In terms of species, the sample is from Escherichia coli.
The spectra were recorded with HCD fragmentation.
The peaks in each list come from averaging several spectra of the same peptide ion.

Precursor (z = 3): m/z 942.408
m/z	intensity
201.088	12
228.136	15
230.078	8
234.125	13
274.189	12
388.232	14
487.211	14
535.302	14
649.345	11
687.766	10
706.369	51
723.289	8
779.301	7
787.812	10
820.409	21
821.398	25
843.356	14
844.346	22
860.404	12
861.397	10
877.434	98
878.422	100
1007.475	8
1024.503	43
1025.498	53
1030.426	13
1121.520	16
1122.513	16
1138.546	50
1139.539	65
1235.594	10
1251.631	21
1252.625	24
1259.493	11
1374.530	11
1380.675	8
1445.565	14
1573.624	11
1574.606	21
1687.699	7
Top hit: YWHDGGQWNDDAELNFGNGNFNVR, tentative; alternatively YWHN(deam)GGQWNDDAELNFGNGNFNVR, doubtful
Interpreted peaks for the first candidate:
y8 877.43
y10 M+1 1139.54
y9 M+1 1025.50
y6 706.37
y10 1138.55
y9 1024.50
y11 M+1 1252.63
b7 844.35
b13 1574.61
y7 820.41
y11 1251.63
y10-17 M+1 1122.51
y10-17 1121.52
internal LN 228.14
b3 487.21
b12 1445.57
y4 535.30
y3 388.23
b8 1030.43
y8-17 860.40
y2 274.19
internal AE 201.09
b11 1374.53
y5 649.35
b10 1259.49
b13^2 787.81
b11^2 687.77
y8-17 M+1 861.40
y9-17 1007.48
y12 1380.68
b12^2 723.29
internal ND 230.08
b14 1687.70
b13-17^2 779.30